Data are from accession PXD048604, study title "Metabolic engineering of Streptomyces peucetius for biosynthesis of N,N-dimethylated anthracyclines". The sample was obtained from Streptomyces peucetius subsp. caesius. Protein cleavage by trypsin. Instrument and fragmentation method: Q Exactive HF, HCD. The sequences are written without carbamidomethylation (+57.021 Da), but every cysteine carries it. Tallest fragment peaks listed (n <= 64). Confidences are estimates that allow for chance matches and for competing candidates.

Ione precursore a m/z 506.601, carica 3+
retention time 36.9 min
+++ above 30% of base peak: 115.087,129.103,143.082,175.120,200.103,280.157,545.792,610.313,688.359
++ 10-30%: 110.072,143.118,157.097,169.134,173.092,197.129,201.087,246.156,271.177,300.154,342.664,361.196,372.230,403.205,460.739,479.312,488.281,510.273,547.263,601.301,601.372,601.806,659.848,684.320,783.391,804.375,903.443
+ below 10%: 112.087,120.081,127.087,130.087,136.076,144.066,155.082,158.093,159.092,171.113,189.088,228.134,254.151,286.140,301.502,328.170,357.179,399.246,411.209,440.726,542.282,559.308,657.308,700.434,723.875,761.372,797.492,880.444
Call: AAGVEAVVFDRGGNR, confident
Modifications: none
Molecular formula: C64H104N22O21
Intensity explained: 70%
Bond coverage: 11 of 14
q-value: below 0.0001
Neutral mass: 1516.781 Da
Order not fixed by the main ion series: F9-D10, G12-N14
Fragment annotation:
- y_11^2, 610.313
- y_13^2, 688.359
- int(GV-CO), 129.103
- a_2, 115.087
- y_10^2, 545.792
- y_1, 175.120
- b_2, 143.082
- b_3, 200.103
- y_5^2, 280.157
- y_9^2, 510.273
- y_7-NH3, 804.375
- int(GV), 157.097
- int(EA), 201.087
- y_8^2, 460.739
- y_8-NH3, 903.443
- y_12^2, 659.848
- y_4, 403.205
- y_11-NH3^2, 601.806
- int(VEA), 300.154
- int(EA-CO), 173.092
- int(AV-CO), 143.118
- int(GVE), 286.140
- y_14^2, 723.875
- Imm-F, 120.081
- int(AGVE), 357.179
- Imm-R-NH3, 112.087
- y_5, 559.308
- y_5-NH3, 542.282
- y_7^2, 411.209
- y_1-NH3, 158.093
- y_6-NH3, 657.308
- int(AV), 171.113
- int(AGV), 228.134